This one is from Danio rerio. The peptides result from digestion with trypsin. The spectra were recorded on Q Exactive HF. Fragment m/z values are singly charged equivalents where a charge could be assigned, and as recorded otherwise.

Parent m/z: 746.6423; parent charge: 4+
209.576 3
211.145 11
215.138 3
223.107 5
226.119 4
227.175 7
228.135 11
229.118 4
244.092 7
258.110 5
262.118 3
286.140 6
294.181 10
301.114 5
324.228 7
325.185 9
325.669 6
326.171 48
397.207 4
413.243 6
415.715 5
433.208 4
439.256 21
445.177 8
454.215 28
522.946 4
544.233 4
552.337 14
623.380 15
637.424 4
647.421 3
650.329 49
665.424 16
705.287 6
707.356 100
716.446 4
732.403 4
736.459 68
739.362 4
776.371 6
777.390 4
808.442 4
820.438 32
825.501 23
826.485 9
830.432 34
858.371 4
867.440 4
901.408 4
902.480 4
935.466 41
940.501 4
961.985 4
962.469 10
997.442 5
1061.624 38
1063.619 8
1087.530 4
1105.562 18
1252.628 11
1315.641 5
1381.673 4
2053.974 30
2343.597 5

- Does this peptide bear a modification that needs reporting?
  Yes. Modification entry: carbamidomethylation on C26.

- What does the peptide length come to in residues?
  28 residues.

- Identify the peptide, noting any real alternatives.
  LPILDIAPLDIGGADQEFGLDIGPVC[Carbamidomethyl]FK, very strong

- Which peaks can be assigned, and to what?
  211.145 -> b2, 227.175 -> int. IL, 228.135 -> int. IGG, 229.118 -> int. LD, 244.092 -> int. DQ, 258.110 -> int. QE, 286.140 -> int. DIG, 294.181 -> y2, 301.114 -> int. GGAD, 324.228 -> b3, 325.669 -> y5²⁺, 326.171 -> int. PLD, 397.207 -> int. DIAP, 433.208 -> int. FGLD, 439.256 -> int. PILD, 454.215 -> y3, 552.337 -> b5, 623.380 -> int. PILDIA, 637.424 -> a6, 647.421 -> b6-H2O, 650.329 -> y5, 665.424 -> b6, 707.356 -> y6, 736.459 -> b7, 820.438 -> y7, 935.466 -> y8, 961.985 -> y18²⁺, 1061.624 -> b10, 1105.562 -> y10, 1252.628 -> y11, 1381.673 -> y12

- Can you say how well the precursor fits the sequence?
  The theoretical m/z is 746.6426, which gives an error of -0.4 ppm.